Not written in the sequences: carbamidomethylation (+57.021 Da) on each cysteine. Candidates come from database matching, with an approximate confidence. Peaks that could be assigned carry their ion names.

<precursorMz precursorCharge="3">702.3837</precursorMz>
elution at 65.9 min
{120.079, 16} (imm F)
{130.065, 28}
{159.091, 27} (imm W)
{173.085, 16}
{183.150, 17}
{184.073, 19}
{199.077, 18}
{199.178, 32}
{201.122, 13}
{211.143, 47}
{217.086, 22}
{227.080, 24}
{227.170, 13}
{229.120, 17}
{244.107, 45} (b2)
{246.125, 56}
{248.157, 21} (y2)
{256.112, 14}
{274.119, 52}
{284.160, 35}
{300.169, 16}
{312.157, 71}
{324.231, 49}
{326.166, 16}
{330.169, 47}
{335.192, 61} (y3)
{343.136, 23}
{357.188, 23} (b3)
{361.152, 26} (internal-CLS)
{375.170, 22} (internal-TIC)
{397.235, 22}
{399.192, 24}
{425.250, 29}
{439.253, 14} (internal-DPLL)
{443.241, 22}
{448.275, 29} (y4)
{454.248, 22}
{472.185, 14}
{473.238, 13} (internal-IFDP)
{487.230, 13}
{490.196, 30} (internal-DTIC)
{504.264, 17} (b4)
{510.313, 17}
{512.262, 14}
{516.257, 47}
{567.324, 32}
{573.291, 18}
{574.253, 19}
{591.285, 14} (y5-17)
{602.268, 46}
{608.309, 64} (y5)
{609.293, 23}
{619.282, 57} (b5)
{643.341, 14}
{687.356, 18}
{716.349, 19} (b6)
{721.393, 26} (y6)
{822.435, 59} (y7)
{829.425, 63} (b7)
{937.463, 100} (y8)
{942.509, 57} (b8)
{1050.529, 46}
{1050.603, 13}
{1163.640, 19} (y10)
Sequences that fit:
1. WGIFDPLLIIDTICLSTK | very strong, 99%
Intensity explained: 43%; Bond coverage: 14 of 17; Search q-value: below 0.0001; Order not shown by the fragments: W1-G2, T17-K18

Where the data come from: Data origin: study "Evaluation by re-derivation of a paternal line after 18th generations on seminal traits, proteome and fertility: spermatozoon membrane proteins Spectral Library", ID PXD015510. The specimen is from Oryctolagus cuniculus cuniculus. For digestion, trypsin was used. Note that the instrument was TripleTOF 5600.